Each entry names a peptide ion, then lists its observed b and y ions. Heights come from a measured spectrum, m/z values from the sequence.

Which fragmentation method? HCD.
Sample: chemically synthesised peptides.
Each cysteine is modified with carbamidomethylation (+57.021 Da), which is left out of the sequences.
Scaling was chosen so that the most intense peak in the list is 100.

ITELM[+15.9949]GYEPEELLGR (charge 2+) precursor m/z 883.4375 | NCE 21
813.446	100.0 = y7
1162.574	56.9 = y10
942.489	52.4 = y8
232.140	38.9 = y2
953.428	36.8 = b8
604.301	35.1 = b5
711.850	33.7 = y12++
1309.609	30.8 = y11
344.182	27.5 = b3
824.386	24.7 = b7
457.266	23.2 = b4
776.372	22.6 = y13++
345.224	19.1 = y3
826.895	17.1 = y14++
655.308	12.9 = y11++
1105.552	12.8 = y9
458.309	12.0 = y4
1422.693	9.3 = y12
215.139	9.2 = b2
661.323	8.9 = b6
1534.734	7.1 = b13
587.351	5.7 = y5
1421.651	4.5 = b12
175.119	4.4 = y1
1308.566	3.6 = b11
1551.736	3.2 = y13
1179.524	2.0 = b10
716.394	2.0 = y6
1591.756	0.7 = b14
1050.481	0.5 = b9
1652.784	0.4 = y14

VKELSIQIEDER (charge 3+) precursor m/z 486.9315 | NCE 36
304.162	100.0 = y2
661.315	64.0 = y5
548.231	48.4 = y4
175.119	26.2 = y1
419.188	22.0 = y3
557.329	17.1 = b5
789.374	16.0 = y6
357.213	9.1 = b3
670.413	6.9 = b6
228.171	6.5 = b2
798.472	5.2 = b7
470.297	3.5 = b4
989.490	1.3 = y8
335.710	0.8 = b6++

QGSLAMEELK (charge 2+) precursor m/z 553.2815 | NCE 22
649.323	100.0 = y5
720.360	86.6 = y6
518.282	39.6 = y4
260.197	18.2 = y2
147.113	18.2 = y1
833.444	13.4 = y7
186.087	13.2 = b2
389.239	10.6 = y3
977.497	10.1 = y9
273.119	8.8 = b3
417.225	7.0 = y7++
386.203	4.6 = b4
457.241	2.6 = b5
846.366	2.6 = b8
959.450	1.7 = b9
588.281	1.0 = b6
360.683	1.0 = y6++
717.324	0.6 = b7
489.252	0.5 = y9++

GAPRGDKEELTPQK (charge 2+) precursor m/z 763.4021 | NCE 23
372.224	100.0 = y3
1154.580	82.4 = b11
690.349	50.2 = b13++
972.536	22.0 = y8
940.448	19.0 = b9
473.272	17.3 = y4
1053.532	16.9 = b10
554.268	13.3 = b6
811.406	8.5 = b8
626.320	7.4 = b12++
226.119	6.6 = b3

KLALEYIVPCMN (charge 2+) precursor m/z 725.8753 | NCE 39
133.061	100.0 = y1
521.185	78.6 = y4
831.497	61.5 = b7
930.566	57.1 = b8
718.413	56.5 = b6
424.132	50.8 = y3
555.350	26.3 = b5
242.186	18.6 = b2
313.223	17.6 = b3
264.101	11.9 = y2

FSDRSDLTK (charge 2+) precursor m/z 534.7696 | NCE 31
708.295	100.0 = b6
821.379	58.5 = b7
147.113	55.8 = y1
922.427	46.5 = b8
248.160	33.9 = y2
361.245	25.4 = y3
921.464	13.0 = y8
360.206	8.2 = y6++
461.717	7.3 = b8++
461.235	6.7 = y8++
834.432	5.8 = y7
354.651	5.0 = b6++
506.236	4.4 = b4
719.405	4.1 = y6
235.108	2.9 = b2
417.719	1.2 = y7++
593.268	0.9 = b5
563.304	0.8 = y5
411.193	0.7 = b7++

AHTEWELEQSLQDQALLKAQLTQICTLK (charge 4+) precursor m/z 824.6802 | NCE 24
986.548	100.0 = y17++
922.519	75.4 = y16++
754.315	47.1 = b6
867.400	38.8 = b7
863.466	33.9 = y7
606.270	33.1 = b10++
996.442	32.5 = b8
800.976	31.3 = y14++
1086.606	31.3 = y19++
765.458	29.1 = y13++
865.006	27.5 = y15++
652.374	26.7 = y11++
1043.090	25.8 = y18++
498.725	22.5 = b8++
762.418	18.2 = y6
708.916	16.0 = y12++
521.275	14.3 = y4
976.550	14.0 = y8
1124.501	14.0 = b9
1211.533	13.6 = b10
1175.645	12.9 = y10
562.754	11.9 = b9++
634.359	11.9 = y5
1150.636	11.0 = y20++
625.273	10.7 = b5
883.903	10.5 = b15++
767.426	9.1 = y20+++
940.445	8.4 = b16++
432.236	7.5 = y7++
658.035	7.2 = y17+++
1104.608	7.0 = y9
209.103	6.9 = b2
1215.157	6.9 = y21++
439.194	6.4 = b4
1324.617	5.8 = b11
147.113	5.7 = y1
361.245	5.6 = y3
434.203	5.6 = b7++
662.812	5.3 = b11++
377.661	5.2 = b6++
1160.582	5.1 = b20++
726.841	4.7 = b12++
695.729	4.7 = y18+++
1012.841	4.4 = b26+++
1075.559	3.9 = y27+++
774.057	3.3 = b20+++
260.197	3.3 = y2
1271.699	3.3 = y22++
996.987	3.3 = b17++
1050.536	2.7 = b27+++
784.355	2.5 = b13++
1303.740	2.5 = y11
811.752	2.4 = b21+++
724.740	2.2 = y19+++
707.692	2.1 = b18+++